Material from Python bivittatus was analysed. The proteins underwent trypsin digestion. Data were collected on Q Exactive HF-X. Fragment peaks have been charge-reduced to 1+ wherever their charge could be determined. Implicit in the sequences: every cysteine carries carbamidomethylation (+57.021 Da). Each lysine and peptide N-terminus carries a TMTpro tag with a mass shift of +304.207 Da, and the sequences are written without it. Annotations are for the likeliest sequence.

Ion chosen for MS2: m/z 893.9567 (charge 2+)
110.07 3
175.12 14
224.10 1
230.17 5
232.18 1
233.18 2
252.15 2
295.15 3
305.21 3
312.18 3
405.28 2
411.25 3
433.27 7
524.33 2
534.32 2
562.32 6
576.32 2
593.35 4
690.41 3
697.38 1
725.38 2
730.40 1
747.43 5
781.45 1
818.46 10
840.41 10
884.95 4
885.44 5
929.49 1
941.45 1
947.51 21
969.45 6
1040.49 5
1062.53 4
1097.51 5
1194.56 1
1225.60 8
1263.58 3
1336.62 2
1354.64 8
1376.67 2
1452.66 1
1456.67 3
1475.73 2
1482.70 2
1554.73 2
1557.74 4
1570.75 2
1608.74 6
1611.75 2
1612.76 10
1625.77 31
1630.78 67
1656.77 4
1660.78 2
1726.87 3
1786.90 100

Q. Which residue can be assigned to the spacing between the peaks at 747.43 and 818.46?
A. Taking the difference yields 71.03, in agreement with alanine (A), residue mass 71.04.

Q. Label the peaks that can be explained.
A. {"175.12": "y1 +R", "312.18": "y2 +H", "411.25": "y3 +V", "524.33": "y4 +I", "593.35": "y5 +S(-18.01)", "690.41": "y6 +P", "747.43": "y7 +G", "818.46": "y8 +A", "947.51": "y9 +E", "1062.53": "y10 +D", "1225.60": "y11 +Y", "1354.64": "y12 +E", "433.27": "b1 +Q", "562.32": "b2 +E", "725.38": "b3 +Y", "840.41": "b4 +D", "969.45": "b5 +E", "1040.49": "b6 +A", "1097.51": "b7 +G", "1194.56": "b8 +P", "1263.58": "b9 +S(-18.01)", "1376.67": "b10 +I", "1475.73": "b11 +V", "295.15": "y2-NH3", "576.32": "y5-NH3", "730.40": "y7-NH3", "929.49": "y9-H2O", "1336.62": "y12-H2O", "405.28": "a1", "534.32": "a2", "697.38": "a3", "941.45": "a5", "884.95": "precursor-H2O^2", "885.44": "precursor-NH3^2", "1786.90": "precursor", "224.10": "GPS(-18.01) internal", "110.07": "immonium H", "305.21": "tag ion"}

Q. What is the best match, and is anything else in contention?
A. QEYDEAGPS(-18.01)IVHR - 0.90

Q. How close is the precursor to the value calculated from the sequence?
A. Error in ppm: +1.0 (calculated m/z 893.9558).